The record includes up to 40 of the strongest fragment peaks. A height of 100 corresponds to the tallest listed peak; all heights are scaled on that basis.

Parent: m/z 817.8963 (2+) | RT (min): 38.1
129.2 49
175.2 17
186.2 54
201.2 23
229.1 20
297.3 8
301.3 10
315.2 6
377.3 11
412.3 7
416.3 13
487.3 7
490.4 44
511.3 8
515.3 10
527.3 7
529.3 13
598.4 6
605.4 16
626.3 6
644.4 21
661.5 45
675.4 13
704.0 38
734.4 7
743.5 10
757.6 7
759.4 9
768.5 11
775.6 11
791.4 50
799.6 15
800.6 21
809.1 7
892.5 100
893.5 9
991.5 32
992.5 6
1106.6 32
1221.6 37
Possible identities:
- VEGKDDVTGEDLTTR [almost certain]
Modifications: none
Elemental formula: C66H111N19O29
Theoretical neutral mass: 1633.7795 Da
Mass error: -0.9 ppm
Bond coverage: 13 of 14
Measured neutral mass: 1633.778 Da
Order taken from the database: none
Ions assigned: y8 892.5 | y7 791.4 | y4 490.4 | y13^2+ 704.0 | y11 1221.6 | y9 991.5 | y10 1106.6 | a2 201.2 | b6 644.4 | b2 229.1 | y1 175.2 | y5 605.4 | b5 529.3 | y12^2+ 675.4 | y3 377.3 | y14^2+ 768.5 | b7 743.5 | y8 isotope 893.5 | y14-18^2+ 759.4 | b5-18 511.3 | y6 734.4 | precursor-18^2+ 809.1 | y9-18^2+ 487.3 | y9 isotope 992.5 | b6-18 626.3

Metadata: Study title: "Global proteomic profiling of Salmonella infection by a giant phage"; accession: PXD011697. Source organism: Salmonella phage SPN3US. Sample conditions: material: cells; medium: M9CA medium with glucose. Enzymatic digestion was performed using trypsin. These spectra were measured on Orbitrap Fusion Lumos. Low-resolution MS/MS; allow 0.5 m/z on fragment masses.